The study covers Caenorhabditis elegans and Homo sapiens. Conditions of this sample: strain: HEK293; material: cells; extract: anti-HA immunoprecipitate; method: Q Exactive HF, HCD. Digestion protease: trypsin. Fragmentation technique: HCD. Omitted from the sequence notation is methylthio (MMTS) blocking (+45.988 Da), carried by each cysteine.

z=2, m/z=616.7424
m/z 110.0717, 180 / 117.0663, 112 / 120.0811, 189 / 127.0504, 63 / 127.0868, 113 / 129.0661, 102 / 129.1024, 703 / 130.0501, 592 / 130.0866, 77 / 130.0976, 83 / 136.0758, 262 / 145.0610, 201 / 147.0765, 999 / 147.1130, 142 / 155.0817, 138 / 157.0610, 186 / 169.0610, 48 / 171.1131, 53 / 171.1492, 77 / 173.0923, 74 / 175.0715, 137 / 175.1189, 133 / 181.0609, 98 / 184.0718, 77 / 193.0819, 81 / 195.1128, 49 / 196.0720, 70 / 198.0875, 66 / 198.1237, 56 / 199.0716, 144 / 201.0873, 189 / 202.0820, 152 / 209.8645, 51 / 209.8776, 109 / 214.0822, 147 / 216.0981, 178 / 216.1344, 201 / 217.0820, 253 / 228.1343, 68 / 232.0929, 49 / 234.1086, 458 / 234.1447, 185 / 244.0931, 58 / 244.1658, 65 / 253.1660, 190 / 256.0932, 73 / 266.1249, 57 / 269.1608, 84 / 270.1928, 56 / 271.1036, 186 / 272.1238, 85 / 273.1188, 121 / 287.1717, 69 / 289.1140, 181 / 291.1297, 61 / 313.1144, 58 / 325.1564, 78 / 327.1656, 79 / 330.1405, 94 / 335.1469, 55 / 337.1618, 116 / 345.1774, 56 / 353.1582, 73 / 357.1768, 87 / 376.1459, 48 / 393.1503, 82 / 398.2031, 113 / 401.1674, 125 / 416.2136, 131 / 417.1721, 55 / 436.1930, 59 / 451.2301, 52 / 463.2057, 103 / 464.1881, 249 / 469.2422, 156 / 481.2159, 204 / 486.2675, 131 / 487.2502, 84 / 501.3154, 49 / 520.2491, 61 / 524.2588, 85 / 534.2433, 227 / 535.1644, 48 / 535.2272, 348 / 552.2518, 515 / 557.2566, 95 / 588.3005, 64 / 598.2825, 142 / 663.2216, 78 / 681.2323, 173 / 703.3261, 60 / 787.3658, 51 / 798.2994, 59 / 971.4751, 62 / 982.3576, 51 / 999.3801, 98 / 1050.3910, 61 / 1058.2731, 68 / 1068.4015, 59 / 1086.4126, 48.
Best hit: QSHGAAPCSGGSQ
Estimated confidence: 99%
Alternative assignments: none close
PTMs: only the fixed ones
Molecular formula: C46H73N17O19S2
Precursor error: -0.6 ppm
Backbone bonds with an ion: 9 of 12
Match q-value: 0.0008
Stretches of unproven order: Q1-S2, G4-A5, S9-G10
Fragment ions:
110.0717,imm H
117.0663,int SG-CO
127.0504,int SG-H2O
129.0661,y1-H2O
130.0501,y1-NH3
145.0610,int SG
147.0765,y1
184.0718,int SGG-H2O
198.0875,b2-H2O
199.0716,b2-NH3
202.0820,int SGG
216.0981,b2
217.0820,y2-NH3
234.1086,y2
266.1249,int HGA
273.1188,y3-H2O
289.1140,int SGGS
291.1297,y3
325.1564,b7^2
330.1405,y4-H2O
335.1469,b3-H2O
337.1618,int HGAA
353.1582,b3
393.1503,b4-NH3
417.1721,y5-H2O
463.2057,b5-H2O
464.1881,b5-NH3
481.2159,b5
524.2588,a6
534.2433,b6-H2O
535.1644,int PCSGGS
535.2272,b6-NH3
552.2518,b6
663.2216,y7-H2O
681.2323,y7
798.2994,b8
982.3576,b11-NH3
999.3801,b11
1068.4015,b12-H2O
1086.4126,b12